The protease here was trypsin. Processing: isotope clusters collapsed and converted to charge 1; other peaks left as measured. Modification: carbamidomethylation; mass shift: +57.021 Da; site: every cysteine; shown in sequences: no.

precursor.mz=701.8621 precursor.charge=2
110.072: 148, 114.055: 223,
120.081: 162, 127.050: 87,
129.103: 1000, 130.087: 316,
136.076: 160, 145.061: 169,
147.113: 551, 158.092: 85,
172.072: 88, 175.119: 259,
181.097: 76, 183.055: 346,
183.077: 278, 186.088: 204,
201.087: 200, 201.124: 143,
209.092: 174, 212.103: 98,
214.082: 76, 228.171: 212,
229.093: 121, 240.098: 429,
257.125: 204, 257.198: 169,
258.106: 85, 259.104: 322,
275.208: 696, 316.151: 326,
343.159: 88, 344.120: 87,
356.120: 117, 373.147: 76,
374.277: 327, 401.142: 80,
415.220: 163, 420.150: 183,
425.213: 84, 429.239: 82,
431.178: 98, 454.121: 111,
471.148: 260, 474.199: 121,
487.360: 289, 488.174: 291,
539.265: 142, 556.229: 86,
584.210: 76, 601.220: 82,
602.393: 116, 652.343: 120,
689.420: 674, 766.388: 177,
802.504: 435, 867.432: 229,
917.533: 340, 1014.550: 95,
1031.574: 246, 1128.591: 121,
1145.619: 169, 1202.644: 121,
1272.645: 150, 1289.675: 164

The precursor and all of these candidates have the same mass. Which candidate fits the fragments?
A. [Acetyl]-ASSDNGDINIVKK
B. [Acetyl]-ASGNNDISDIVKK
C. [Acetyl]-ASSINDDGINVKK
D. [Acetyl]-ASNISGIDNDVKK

B, [Acetyl]-ASGNNDISDIVKK.

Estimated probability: 99%
Explained peaks: y1 = 147.113; y2 = 275.208; y3 = 374.277; y4 = 487.360; y5 = 602.393; y6 = 689.420; y7 = 802.504; y8 = 917.533; y9 = 1031.574; y10 = 1145.619; y11 = 1202.644; y12 = 1289.675; b1 = 114.055; b2 = 201.087; b3 = 258.106; b6 = 601.220; y1-H2O = 129.103; y1-NH3 = 130.087; y2-H2O = 257.198; y9-NH3 = 1014.550; y10-NH3 = 1128.591; y12-NH3 = 1272.645; b2-H2O = 183.077; b3-H2O = 240.098; internal-SG-H2O = 127.050; internal-SG = 145.061; internal-GN = 172.072; internal-IS = 201.124; internal-VK = 228.171; internal-NN = 229.093; internal-SGN = 259.104; internal-DIS = 316.151; internal-NND = 344.120; internal-SGNN = 373.147; internal-GNND = 401.142; internal-SDIV = 415.220; internal-DISD = 431.178